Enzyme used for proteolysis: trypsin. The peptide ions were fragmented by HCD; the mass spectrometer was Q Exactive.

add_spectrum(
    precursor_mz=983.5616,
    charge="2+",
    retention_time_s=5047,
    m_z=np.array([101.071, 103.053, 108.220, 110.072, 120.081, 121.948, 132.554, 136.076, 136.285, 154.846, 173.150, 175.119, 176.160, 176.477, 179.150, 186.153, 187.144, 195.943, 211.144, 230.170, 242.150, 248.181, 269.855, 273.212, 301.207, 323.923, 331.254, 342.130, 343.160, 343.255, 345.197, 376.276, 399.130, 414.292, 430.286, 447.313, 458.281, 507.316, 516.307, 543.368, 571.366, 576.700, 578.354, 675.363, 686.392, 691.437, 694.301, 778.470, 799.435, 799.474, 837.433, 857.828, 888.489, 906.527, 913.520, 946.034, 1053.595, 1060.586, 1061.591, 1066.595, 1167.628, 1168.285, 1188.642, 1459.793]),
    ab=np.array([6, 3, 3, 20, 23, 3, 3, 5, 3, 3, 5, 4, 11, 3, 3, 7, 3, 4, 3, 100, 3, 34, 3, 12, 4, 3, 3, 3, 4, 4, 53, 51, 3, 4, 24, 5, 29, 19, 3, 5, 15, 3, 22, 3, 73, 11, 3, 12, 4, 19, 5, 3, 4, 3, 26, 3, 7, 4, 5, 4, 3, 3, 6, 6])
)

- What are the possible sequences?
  {"[+229.1629]-DLLDLNFQSLAMK[+229.1629]": "confident"}

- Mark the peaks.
    101.071 immonium Q
  120.081 immonium F
  230.170 intact tag
  343.160 internal-DLN
  345.197 b1
  376.276 y1
  430.286 a2
  458.281 b2
  507.316 y2
  543.368 a3
  571.366 b3
  578.354 y3
  686.392 b4
  691.437 y4
  778.470 y5
  799.474 b5
  906.527 y6
  913.520 b6
  1053.595 y7
  1060.586 b7
  1167.628 y8
  1188.642 b8
  1459.793 b11

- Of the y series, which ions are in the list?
  y1, y2, y3, y4, y5, y6, y7 and y8.